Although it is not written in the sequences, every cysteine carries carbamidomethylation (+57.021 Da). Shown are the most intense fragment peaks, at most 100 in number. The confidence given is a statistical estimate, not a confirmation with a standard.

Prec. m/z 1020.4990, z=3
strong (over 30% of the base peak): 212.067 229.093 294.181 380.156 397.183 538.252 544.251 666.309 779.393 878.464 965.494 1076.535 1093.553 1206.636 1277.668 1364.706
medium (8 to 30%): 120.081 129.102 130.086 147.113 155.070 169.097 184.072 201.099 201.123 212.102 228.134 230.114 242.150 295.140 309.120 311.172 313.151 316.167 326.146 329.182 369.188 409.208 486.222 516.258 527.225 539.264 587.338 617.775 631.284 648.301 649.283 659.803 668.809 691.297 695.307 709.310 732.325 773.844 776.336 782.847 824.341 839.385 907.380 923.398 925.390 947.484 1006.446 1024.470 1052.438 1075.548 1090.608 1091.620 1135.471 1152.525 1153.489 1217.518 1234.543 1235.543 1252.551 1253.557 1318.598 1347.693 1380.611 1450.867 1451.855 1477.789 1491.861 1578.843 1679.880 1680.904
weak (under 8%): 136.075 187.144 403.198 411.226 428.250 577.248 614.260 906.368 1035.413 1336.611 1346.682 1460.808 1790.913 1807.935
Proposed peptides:
#1 NNPAFSYEETVQTTISALQSVLQEDFK	99%
Formula: C135H207N33O48; Precursor mass error: -0.6 ppm; Matched intensity: 77%; Bond coverage: 24 of 26; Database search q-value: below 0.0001; Source protein: Proteasome subunit alpha type (A0A3Q7J3Q6); Order not shown by the fragments: Y7-E8
Fragment assignments:
mz,ion
120.081,imm. F
129.102,y1-H2O
130.086,y1-NH3
136.075,imm. Y
147.113,y1
169.097,int PA
201.099,a2
201.123,int TV
212.067,b2-NH3
212.102,int NP
228.134,int VQ
229.093,b2
230.114,int QT
242.150,int LQ
294.181,y2
309.120,b3-NH3
311.172,int TVQ-H2O
316.167,int PAF
326.146,b3
329.182,int TVQ
369.188,a4
380.156,b4-NH3
397.183,b4
403.198,int PAFS
409.208,y3
428.250,int LQSV
486.222,int LQED
516.258,a5
527.225,b5-NH3
538.252,y4
544.251,b5
614.260,b6-NH3
631.284,b6
648.301,y5-H2O
649.283,y5-NH3
666.309,y5
695.307,int PAFSYE
776.336,b7-H2O
779.393,y6
878.464,y7
906.368,b8-NH3
923.398,b8
947.484,y8-H2O
965.494,y8
1035.413,b9-NH3
1052.438,b9
1075.548,y9-H2O
1076.535,y9-NH3
1093.553,y9
1135.471,b10-H2O
1153.489,b10
1206.636,y10
1234.543,b11-H2O
1235.543,b11-H2O 13C
1252.551,b11
1253.557,b11 13C
1277.668,y11
1364.706,y12
1380.611,b12
1477.789,y13
1578.843,y14
1679.880,y15
1790.913,y16-NH3
1807.935,y16

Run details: The origin of the sample is Solanum lycopersicum. Peptides were generated by digestion with trypsin. Measured on Q Exactive.